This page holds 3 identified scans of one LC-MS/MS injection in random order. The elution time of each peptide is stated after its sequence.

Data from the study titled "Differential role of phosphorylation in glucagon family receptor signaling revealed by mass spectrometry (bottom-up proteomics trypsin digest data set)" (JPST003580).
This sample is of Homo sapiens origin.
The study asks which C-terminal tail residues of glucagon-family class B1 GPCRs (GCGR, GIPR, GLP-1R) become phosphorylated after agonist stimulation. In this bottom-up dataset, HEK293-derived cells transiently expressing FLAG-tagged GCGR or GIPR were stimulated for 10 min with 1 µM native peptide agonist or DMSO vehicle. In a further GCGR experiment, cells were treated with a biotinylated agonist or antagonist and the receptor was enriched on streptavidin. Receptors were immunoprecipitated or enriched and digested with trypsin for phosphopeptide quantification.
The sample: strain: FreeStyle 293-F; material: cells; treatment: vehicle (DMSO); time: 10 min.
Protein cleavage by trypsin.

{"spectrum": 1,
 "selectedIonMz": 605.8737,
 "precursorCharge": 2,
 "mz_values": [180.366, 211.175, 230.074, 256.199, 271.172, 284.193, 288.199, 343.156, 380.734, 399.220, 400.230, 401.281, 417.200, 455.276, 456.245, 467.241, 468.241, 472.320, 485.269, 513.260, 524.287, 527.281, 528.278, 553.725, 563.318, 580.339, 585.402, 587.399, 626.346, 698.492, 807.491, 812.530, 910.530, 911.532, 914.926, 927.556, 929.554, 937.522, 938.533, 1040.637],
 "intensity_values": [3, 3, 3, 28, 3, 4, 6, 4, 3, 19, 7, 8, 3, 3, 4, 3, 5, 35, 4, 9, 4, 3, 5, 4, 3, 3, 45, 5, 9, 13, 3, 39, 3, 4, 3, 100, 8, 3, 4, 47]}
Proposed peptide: [Carbamidomethyl]-LLDNLLALIR
Estimated probability: 90%
Lower-ranked matches: none found
Labelled peaks:
  230.07 internal-DN
  256.20 a2
  271.17 y2-NH3
  284.19 b2
  288.20 y2
  343.16 internal-LDN
  399.22 b3
  401.28 y3
  455.28 y8-H2O^2+
  456.25 internal-LDNL
  472.32 y4
  485.27 a4
  513.26 b4
  585.40 y5
  626.35 b5
  698.49 y6
  812.53 y7
  910.53 y8-NH3
  927.56 y8
  1040.64 y9
RT (min): 72.2

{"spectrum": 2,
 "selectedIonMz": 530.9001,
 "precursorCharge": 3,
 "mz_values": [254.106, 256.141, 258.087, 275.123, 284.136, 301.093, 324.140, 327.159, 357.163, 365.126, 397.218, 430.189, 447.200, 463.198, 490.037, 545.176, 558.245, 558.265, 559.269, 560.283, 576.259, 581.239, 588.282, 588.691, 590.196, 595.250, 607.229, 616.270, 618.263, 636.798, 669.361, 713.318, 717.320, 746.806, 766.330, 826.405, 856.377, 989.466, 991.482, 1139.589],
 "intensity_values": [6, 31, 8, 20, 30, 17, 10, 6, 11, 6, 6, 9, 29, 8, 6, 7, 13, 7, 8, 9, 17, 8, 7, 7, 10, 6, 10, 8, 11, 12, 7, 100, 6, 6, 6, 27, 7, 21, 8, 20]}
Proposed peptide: ASC[Carbamidomethyl]PWYLPWHHH
Estimated probability: 99%
Lower-ranked matches: none found
Labelled peaks:
  275.12 y2-H2O
  301.09 b3-H2O
  357.16 y5^2+
  397.22 internal-LPW
  430.19 y3
  447.20 internal-PWY
  560.28 internal-PWYL
  588.28 y8^2+
  607.23 internal-C[Carbamidomethyl]PWY
  616.27 y4
  636.80 y9^2+
  713.32 y5
  826.41 y6
  989.47 y7
RT (min): 47.2

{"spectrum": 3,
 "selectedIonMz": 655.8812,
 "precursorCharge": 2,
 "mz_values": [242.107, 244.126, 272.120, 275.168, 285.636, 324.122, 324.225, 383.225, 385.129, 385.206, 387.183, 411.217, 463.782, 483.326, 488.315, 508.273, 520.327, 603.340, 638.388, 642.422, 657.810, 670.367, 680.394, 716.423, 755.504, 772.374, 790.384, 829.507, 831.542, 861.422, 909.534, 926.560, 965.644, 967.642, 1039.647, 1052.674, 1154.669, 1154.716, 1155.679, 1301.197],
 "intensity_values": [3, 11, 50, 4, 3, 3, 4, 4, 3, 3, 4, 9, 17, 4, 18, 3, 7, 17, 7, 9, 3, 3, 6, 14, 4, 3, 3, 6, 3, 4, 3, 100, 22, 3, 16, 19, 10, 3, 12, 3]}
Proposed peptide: [Carbamidomethyl]-VDLPLIDSLIR
Estimated probability: 85%
Lower-ranked matches: other, 15%
Labelled peaks:
  244.13 a2
  272.12 b2
  324.23 internal-LPL
  385.21 b3
  463.78 y8^2+
  488.32 y4
  520.33 y9^2+
  603.34 y5
  716.42 y6
  829.51 y7
  909.53 y8-NH3
  926.56 y8
  1039.65 y9
  1154.67 y10
  1155.68 y10 13C
RT (min): 70.3